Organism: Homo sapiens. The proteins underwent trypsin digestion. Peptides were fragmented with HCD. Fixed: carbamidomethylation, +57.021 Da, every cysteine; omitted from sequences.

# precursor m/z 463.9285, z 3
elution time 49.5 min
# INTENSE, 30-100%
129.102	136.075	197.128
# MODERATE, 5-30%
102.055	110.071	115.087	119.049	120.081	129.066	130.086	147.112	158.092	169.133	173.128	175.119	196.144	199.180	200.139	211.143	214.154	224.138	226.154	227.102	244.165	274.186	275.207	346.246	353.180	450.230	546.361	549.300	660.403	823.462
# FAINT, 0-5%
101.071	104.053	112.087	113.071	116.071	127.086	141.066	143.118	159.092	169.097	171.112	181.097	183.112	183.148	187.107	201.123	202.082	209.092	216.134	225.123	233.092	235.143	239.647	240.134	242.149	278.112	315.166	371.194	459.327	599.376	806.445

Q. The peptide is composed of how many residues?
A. Residue count: 12.

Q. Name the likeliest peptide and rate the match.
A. {"QLEPVYNSLAKK": 0.99}

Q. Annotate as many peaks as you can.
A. 101.071 [a1], 102.055 [Imm-E], 129.102 [y1-H2O], 130.086 [y1-NH3], 136.075 [Imm-Y], 147.112 [y1], 214.154 [a2], 224.138 [b2-H2O], 225.123 [b2-NH3], 242.149 [b2], 275.207 [y2], 315.166 [int. NSL], 346.246 [y3], 353.180 [b3-H2O], 371.194 [b3], 450.230 [b4-H2O], 459.327 [y4], 546.361 [y5], 549.300 [b5-H2O], 660.403 [y6], 806.445 [y7-NH3], 823.462 [y7]

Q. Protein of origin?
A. Protein disulfide-isomerase A4 (PDIA4, P13667), residues 560 to 571.

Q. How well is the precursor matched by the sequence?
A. Referenced to the computed m/z of 463.9294, the error is -1.9 ppm.